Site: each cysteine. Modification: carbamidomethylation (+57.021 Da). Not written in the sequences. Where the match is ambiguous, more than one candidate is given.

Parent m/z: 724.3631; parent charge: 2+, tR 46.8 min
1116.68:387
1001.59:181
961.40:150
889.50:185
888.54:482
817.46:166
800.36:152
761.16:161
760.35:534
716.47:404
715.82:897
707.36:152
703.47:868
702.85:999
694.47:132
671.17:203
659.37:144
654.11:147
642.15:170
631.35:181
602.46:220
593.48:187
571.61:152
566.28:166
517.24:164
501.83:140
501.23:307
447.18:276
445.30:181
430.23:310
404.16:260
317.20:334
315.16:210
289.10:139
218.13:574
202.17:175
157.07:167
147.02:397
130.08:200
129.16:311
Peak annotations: {"147.02": "y1 +K", "218.13": "y2 +A", "317.20": "y3 +V", "445.30": "y4 +Q", "631.35": "y5 +W", "760.35": "y6 +E", "888.54": "y7 +K", "1001.59": "y8 +L", "501.23": "y8 2+", "1116.68": "y9 +D", "602.46": "y10 2+ +S", "659.37": "y11 2+ +N", "447.18": "b4", "817.46": "b7 +LKE", "566.28": "b9 2+ +WQ", "129.16": "y1-H2O", "593.48": "y10-H2O 2+", "315.16": "b3-NH3", "800.36": "b7-NH3", "715.82": "precursor-H2O 2+", "761.16": "y6 13C", "889.50": "y7 13C"}
Candidates, best first: {"(carb)-SNSDLKEWQVAK": 0.85}
Formula: C62H98N18O22
Intensity explained: 57%
Backbone bonds with an ion: 11 of 11
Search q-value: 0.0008
Observed mass: 1446.712 Da
Stretches of unproven order: none

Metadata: organism=Methylorubrum extorquens PA1. The peptides come from proteins digested with trypsin. Measured on Orbitrap Fusion (HCD). Fragment m/z values are accurate only to about 0.5.